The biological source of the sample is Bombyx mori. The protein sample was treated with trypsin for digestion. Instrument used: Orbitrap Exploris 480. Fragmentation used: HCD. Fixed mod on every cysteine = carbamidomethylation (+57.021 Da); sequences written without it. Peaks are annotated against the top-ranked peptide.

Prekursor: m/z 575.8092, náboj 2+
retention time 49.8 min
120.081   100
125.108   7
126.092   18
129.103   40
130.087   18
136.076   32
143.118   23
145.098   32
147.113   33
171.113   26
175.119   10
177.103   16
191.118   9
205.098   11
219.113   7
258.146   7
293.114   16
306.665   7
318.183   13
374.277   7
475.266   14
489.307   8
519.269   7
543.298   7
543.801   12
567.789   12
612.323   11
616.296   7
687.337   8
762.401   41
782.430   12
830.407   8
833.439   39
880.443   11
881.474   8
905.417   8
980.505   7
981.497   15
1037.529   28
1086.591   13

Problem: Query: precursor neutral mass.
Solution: 1149.604 Da. Working: subtract the proton mass 1.00728 from the m/z, then multiply by 2.

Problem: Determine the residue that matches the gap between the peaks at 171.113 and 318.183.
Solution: Delta = 147.070; match: phenylalanine (F) (residue mass 147.068).

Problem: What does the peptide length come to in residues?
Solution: The peptide is 11 residues long.

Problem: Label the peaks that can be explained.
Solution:
* 147.11 = y(1) +K
* 374.28 = y(3) +KV
* 489.31 = y(4) +D
* 762.40 = y(7) +GTD
* 833.44 = y(8) +A
* 980.51 = y(9) +F
* 1037.53 = y(10) +G
* 519.27 = y(10)++
* 171.11 = b(2) +IG
* 318.18 = b(3) +F
* 129.10 = y(1)-H2O
* 130.09 = y(1)-NH3
* 143.12 = a(2)
* 177.10 = int. GF-CO
* 191.12 = int. FA-CO
* 205.10 = int. GF
* 219.11 = int. FA
* 120.08 = Imm-F

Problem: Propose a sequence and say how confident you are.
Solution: IGFAGTDDKVK (confidence 0.99)

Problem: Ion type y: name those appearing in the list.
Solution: y1, y3, y4, y7, y8, y9 and y10.